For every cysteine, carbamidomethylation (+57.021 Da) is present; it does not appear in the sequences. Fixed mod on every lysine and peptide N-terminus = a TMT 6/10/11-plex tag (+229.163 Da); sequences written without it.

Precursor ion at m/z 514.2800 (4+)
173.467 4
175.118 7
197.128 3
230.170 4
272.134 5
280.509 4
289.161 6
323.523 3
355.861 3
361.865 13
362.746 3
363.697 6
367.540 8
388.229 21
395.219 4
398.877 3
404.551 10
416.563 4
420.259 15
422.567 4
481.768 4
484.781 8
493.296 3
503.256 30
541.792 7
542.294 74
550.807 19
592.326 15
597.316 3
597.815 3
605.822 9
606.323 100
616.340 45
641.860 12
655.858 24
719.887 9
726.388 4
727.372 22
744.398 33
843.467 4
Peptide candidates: {"HKDEDQVQLDVNR": 0.99}
Modifications: only the fixed ones; Error: -2.4 ppm; Bond coverage: 11 of 12; From protein: Rab GTPase activator-like protein (CTHT_0029820, G0S8G7); Precursor neutral mass: 2053.091 Da
Labelled peaks: b6^2+ 606.323, b5^2+ 542.294, y5 616.340, y6 744.398, y4 503.256, b7^2+ 655.858, y6-NH3 727.372, y3 388.229, b3^2+ 420.259, b5^3+ 361.865, b6^3+ 404.551, b8^2+ 719.887, b4^2+ 484.781, y1 175.118, y2 289.161, y6-H2O^2+ 363.697, y2-NH3 272.134, y6-H2O 726.388, y7 843.467, b3^3+ 280.509, whole tag 230.170, b6-NH3^2+ 597.815, b4^3+ 323.523, b6-H2O^2+ 597.316, b2^2+ 362.746

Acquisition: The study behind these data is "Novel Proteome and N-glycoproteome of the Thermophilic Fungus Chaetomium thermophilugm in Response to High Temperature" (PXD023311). The sample was obtained from Thermochaetoides thermophila. The enzyme used for digestion was trypsin. Note that the data were acquired on Q Exactive Plus with HCD fragmentation.